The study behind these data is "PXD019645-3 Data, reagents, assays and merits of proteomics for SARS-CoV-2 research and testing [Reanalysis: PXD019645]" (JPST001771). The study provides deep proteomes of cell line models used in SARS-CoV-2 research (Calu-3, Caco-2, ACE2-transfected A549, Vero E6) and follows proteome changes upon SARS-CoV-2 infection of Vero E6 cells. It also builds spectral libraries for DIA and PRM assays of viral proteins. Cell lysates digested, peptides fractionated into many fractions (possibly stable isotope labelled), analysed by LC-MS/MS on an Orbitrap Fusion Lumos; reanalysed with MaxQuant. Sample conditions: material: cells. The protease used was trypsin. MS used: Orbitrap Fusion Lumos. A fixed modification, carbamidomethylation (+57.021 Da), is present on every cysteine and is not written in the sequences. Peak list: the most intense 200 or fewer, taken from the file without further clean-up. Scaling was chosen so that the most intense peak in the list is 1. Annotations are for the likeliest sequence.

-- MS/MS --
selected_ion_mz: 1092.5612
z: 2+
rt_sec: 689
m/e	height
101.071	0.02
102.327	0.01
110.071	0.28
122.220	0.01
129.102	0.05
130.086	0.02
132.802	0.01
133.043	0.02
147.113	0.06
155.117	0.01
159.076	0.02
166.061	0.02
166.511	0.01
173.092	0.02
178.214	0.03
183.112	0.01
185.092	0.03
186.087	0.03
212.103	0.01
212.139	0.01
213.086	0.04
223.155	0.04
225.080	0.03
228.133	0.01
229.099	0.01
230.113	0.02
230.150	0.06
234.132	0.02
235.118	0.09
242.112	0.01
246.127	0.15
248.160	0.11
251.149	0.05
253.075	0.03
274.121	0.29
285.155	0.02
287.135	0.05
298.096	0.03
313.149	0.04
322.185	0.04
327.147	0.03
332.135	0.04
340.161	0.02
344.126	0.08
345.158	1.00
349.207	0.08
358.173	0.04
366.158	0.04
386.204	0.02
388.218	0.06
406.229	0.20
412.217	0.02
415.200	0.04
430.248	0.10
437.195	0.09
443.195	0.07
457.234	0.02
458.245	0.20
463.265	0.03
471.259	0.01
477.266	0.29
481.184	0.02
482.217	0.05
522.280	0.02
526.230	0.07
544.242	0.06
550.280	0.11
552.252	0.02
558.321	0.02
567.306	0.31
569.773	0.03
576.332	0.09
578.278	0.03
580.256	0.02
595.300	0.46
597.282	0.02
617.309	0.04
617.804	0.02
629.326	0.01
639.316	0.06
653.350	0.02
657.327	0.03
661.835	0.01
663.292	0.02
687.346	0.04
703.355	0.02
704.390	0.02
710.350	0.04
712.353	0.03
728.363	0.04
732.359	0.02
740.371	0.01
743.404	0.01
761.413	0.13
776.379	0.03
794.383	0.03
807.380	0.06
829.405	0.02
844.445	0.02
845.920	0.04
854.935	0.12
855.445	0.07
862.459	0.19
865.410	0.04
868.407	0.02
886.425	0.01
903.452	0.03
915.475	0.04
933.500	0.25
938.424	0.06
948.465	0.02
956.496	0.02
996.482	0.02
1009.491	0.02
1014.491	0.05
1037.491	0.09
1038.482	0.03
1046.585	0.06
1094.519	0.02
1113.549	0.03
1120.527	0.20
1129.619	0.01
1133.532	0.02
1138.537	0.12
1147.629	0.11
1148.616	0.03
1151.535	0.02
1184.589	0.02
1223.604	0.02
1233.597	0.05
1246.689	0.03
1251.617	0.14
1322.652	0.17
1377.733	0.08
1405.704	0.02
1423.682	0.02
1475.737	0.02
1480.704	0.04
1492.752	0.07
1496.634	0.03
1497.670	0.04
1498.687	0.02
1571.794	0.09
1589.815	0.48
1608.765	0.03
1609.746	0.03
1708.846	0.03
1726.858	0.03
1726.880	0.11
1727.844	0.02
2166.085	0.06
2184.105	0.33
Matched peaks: b3+ (345.16), y16+ (1589.82), b5+ (595.30), prec+ (2184.11), a5+ (567.31), y5+ (477.27), b2+ (274.12), immonium H (110.07), y10+ (933.50), y4+ (406.23), b4+ (458.25), b10-H2O+ (1120.53), y9+ (862.46), b12+ (1322.65), a2+ (246.13), b11+ (1251.62), y8+ (761.41), y17-H2O++ (854.94), b10+ (1138.54), y2+ (248.16), y17+ (1726.88), y12+ (1147.63), a4+ (430.25), y6+ (576.33), y16-H2O+ (1571.79), int. HP (235.12), b9+ (1037.49), int. PDM (344.13), y14+ (1377.73), y3+ (349.21), y15+ (1492.75), int. PDMV (443.20), y11+ (1046.59), y4-H2O+ (388.22), b7+ (807.38), y1+ (147.11), int. PDMVT (544.24), y2-H2O+ (230.15), b8+ (938.42), int. TGQ (287.14), y1-H2O+ (129.10), b11-H2O+ (1233.60), int. IH (251.15), int. IH-CO (223.16), y10-H2O+ (915.48), int. AIH (322.19), b11-H2O++ (617.31), b14+ (1480.70), int. PD (213.09), int. ATGQ (358.17), b16-NH3++ (845.92), b15+ (1608.77), int. PDMVTI (657.33), y13+ (1246.69), b10++ (569.77), b13++ (712.35), y17-H2O+ (1708.85), int. GQ (186.09), b3-H2O+ (327.15), int. PD-CO (185.09), int. TG (159.08), y7+ (704.39), int. AT (173.09), y9-H2O+ (844.45), y15-NH3+ (1475.74), b13-H2O++ (703.36), int. GQV (285.16), b13+ (1423.68), immonium Q (101.07), int. ATG (230.11), a9+ (1009.49), y1-NH3+ (130.09), a1+ (133.04), b13-H2O+ (1405.70), y6-H2O+ (558.32), int. HPDM (481.18), int. TGQV (386.20), y12-H2O+ (1129.62), b12++ (661.84), y8-H2O+ (743.40), int. ATG-H2O (212.10), int. QV (228.13)
Best candidate: CLAIHPDMVTIATGQVAGTTK (prob. 0.99)
Theoretical neutral mass: 2183.1079 Da; Error: -0.0 ppm; Intensity explained: 80%; Cleavages seen: 19 of 20; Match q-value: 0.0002; Order not fixed by the main ion series: C1-L2